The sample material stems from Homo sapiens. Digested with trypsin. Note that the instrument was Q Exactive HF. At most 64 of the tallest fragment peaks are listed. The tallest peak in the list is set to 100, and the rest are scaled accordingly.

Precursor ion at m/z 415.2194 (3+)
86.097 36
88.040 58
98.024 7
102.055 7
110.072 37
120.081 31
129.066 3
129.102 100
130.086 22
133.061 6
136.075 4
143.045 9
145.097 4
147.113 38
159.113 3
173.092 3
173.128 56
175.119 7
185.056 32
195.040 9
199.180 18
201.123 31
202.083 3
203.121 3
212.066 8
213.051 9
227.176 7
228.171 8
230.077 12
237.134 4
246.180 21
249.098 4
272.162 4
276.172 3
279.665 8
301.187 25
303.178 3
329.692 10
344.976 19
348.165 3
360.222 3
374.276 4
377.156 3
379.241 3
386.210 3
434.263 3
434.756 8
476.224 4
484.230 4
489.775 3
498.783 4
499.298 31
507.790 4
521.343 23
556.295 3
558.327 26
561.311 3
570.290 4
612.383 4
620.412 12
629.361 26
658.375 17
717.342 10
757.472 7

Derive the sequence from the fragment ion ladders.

The precursor at m/z 415.2194, charge 3+, has a neutral mass of 1242.636 Da.

y fragments, read from the C-terminus, starting with one water and one proton (19.018):
y1 147.113: +128.095 = K
y2 246.180: +99.067 = V
y3 374.276: +128.096 = K
y4 521.343: +147.067 = F
y5 620.412: +99.069 = V
y6 757.472: +137.060 = H
How far from the last y ion to MH+? 486.17 = an unassigned stretch

Reading, N- to C-terminus: [486.17]HVFKVK (unresolved stretches are given as masses).

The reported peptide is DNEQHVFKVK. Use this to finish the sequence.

486.17: DNEQ, 486.171 by calculation
Total: 1242.636 Da calculated, 1242.636 Da from the precursor.

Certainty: 99%
Assigned peaks: 147.113 is y(1) | 246.180 is y(2) | 374.276 is y(3) | 521.343 is y(4) | 620.412 is y(5) | 757.472 is y(6) | 379.241 is y(6)^2 | 507.790 is y(8)^2 | 230.077 is b(2) | 129.102 is y(1)-H2O | 130.086 is y(1)-NH3 | 228.171 is y(2)-H2O | 434.756 is y(7)-NH3^2 | 498.783 is y(8)-H2O^2 | 556.295 is y(9)-NH3^2 | 212.066 is b(2)-H2O | 213.051 is b(2)-NH3 | 88.040 is a(1) | 202.083 is a(2) | 102.055 is immonium E | 110.072 is immonium H | 120.081 is immonium F